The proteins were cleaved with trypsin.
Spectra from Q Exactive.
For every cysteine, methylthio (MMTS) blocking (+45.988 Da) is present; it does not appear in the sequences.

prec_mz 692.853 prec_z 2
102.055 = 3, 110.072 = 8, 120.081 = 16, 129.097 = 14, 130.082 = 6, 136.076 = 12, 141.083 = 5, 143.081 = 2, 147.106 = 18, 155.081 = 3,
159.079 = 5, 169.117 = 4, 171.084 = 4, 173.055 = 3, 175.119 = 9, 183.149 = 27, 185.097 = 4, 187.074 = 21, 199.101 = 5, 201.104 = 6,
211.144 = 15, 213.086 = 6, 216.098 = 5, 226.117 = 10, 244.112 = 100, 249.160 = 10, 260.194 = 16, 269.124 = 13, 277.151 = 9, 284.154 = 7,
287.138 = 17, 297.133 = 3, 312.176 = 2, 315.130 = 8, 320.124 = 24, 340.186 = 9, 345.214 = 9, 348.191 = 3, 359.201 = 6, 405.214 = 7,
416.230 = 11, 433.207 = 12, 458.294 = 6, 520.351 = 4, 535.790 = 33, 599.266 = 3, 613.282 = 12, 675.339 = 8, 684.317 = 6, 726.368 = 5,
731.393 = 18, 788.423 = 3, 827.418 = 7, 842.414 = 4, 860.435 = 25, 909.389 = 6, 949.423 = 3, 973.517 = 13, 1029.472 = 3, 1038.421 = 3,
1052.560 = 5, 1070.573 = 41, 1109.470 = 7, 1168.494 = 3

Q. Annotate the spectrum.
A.
ion	m/z
Imm-E	102.055
b2	187.074
a3	216.098
internal-GAP	226.117
b4	315.130
internal-PLE	340.186
y3	345.214
y4	458.294
y10++	535.790
internal-PLEGTD	613.282
y7	731.393
y8	860.435
b10-H2O	909.389
y9	973.517
y10-H2O	1052.560
y10	1070.573

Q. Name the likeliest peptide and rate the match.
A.
- ADGAPLEGTDITPK, 0.99

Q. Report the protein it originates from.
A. peptidylprolyl isomerase (FKBP4, A0A3Q2U9P1), residues 8 to 21; the same sequence is also encoded elsewhere (other genes: 1).

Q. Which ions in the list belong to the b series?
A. b2 and b4.

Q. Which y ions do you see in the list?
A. y3, y4, y7, y8, y9 and y10.